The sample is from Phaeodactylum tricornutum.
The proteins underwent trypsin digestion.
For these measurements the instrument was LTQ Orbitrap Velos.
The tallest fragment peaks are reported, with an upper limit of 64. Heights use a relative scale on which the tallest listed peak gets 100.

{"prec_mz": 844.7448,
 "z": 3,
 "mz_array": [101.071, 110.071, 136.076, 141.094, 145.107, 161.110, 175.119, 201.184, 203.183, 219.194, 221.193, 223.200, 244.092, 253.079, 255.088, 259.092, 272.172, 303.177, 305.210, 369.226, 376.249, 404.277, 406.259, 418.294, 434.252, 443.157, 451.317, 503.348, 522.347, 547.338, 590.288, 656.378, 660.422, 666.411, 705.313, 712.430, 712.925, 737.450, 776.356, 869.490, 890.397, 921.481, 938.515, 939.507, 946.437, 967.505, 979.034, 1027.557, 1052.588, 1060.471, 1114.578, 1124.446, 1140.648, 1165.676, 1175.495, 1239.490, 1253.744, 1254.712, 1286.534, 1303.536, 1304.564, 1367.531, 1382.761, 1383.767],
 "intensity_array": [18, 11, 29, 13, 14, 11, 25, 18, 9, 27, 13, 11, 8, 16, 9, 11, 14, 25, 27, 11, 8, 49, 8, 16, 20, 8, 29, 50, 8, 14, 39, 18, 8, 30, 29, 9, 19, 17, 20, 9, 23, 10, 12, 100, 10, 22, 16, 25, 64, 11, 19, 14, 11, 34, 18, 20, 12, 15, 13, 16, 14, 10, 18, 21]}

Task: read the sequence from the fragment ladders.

Precursor (3+) at m/z 844.7448: neutral mass 2531.213 Da.

The y ions, taken from the C-terminus, build up from water plus a proton (19.018):
y1 175.119: +156.101 = R
y2 303.177: +128.058 = Q
y 590.288: +287.111 = possibly T + W
y 705.313: +115.025 = D
y 776.356: +71.043 = A
y 890.397: +114.041 = N
y 1124.446: +234.049 = possibly M(+15.99) + S
y 1239.490: +115.044 = D
y 1367.531: +128.041 = Q
Difference between MH+ and the last y ion: 1164.69 = a gap, not read here

b series, read from the N-terminus, starting from a proton (1.007):
b1 404.277: +403.270 = V with the terminal +304.21
b2 503.348: +99.071 = V
b3 666.411: +163.063 = Y
b4 737.450: +71.039 = A
b6 939.507: +202.057 = possibly D + S
b7 1052.588: +113.081 = L/I
b8 1165.676: +113.088 = L/I

The steps fix [+304.2054]-VVYA[202.057 Da]LLQD[234.049 Da]NAD[287.111 Da]QR, where a mass stands for residues that they leave open. I and L are not distinguished.

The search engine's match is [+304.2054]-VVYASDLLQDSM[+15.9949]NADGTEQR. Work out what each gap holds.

- SD: calculated 202.059, observed 202.057
- SM[+15.9949]: calculated 234.067, observed 234.049
- GTE: calculated 287.112, observed 287.111
Whole peptide: calculated 2531.212 Da, measured 2531.213.

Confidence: very strong
Labelled peaks:
101.071,imm. Q
136.076,imm. Y
175.119,y1
244.092,internal QD
303.177,y2
305.210,tag ion
404.277,b1
503.348,b2
590.288,y5
666.411,b3
705.313,y6
737.450,b4
776.356,y7
890.397,y8
939.507,b6
1052.588,b7
1124.446,y10
1165.676,b8
1175.495,y11-CH4SO
1239.490,y11
1367.531,y12